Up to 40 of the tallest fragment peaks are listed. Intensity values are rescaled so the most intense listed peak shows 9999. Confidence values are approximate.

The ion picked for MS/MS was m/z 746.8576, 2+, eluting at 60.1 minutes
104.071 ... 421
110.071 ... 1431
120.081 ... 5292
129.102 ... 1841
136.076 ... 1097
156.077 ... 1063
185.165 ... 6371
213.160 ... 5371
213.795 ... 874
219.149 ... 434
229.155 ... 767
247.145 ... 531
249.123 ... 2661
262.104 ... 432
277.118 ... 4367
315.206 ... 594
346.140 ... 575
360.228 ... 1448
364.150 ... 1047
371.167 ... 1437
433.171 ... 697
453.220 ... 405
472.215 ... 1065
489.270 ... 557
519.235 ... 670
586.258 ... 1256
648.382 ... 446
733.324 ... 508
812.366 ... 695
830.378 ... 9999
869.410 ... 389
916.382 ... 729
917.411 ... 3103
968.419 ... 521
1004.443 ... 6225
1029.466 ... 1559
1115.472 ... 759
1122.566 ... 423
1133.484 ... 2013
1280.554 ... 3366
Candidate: LVFESSPFNTGSAH
Certainty: very high
Modified residues: none
Calculated mass: 1491.6994 Da
Matched intensity: 84%
Bond coverage: 10 of 13
Source protein: Sodium-dependent glucose transporter 1 (MFSD4B, Q5TF39)
Protein's organism: Homo sapiens
Neutral mass: 1491.701 Da
Interpreted peaks:
110.071  imm. H
120.081  imm. F
156.077  y1
185.165  a2
213.160  b2
219.149  int. VF-CO
247.145  int. VF
249.123  int. FE-CO
277.118  int. FE
346.140  int. FES-H2O
360.228  b3
364.150  int. FES
371.167  y4
472.215  y5
489.270  b4
586.258  y6
733.324  y7
812.366  y8-H2O
830.378  y8
917.411  y9
1004.443  y10
1115.472  y11-H2O
1133.484  y11
1280.554  y12

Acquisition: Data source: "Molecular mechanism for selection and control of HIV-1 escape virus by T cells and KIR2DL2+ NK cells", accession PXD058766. The study's record names Homo sapiens and Human immunodeficiency virus 1. Sample details: strain: CD4.221-C*12:02; material: B lymphoblastoid cells; treatment: HIV-1 NL4-3 PolV472A infection; genotype: virus Pol V472A mutant; time: 3 days post infection; extract: HLA class I peptides (W6/32 immunoprecipitation); fraction: odd fraction pool. No protease was used to prepare these peptides. The experiment used Q Exactive HF as its mass spectrometer.